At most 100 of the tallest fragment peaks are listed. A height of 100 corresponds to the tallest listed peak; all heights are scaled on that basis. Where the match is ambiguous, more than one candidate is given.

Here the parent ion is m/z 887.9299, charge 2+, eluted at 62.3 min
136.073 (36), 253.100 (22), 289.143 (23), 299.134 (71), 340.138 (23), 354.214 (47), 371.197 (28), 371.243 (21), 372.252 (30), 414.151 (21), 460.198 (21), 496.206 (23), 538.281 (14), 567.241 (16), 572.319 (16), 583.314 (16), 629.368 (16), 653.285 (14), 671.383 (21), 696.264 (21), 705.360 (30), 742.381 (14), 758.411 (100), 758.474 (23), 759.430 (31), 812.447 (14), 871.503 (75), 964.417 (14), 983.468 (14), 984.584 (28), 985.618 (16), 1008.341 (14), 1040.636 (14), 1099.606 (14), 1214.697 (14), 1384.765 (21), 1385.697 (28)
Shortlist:
* YYSM[Oxidation]DDLLSVSNPVR (0.99)
Modifications: oxidation on M4 | Elemental formula: C77H119N19O27S | Cleavages seen: 7 of 14 | Measured neutral mass: 1773.845 Da
Fragment assignments:
m/z 371.243: y3
m/z 572.319: y5
m/z 671.383: y6
m/z 758.411: y7
m/z 871.503: y8
m/z 984.584: y9
m/z 1099.606: y10
m/z 354.214: y3-NH3
m/z 371.197: y7-NH3 2+
m/z 299.134: a2
m/z 136.073: Y immonium

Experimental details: The sample is from Arabidopsis thaliana. enzyme=trypsin.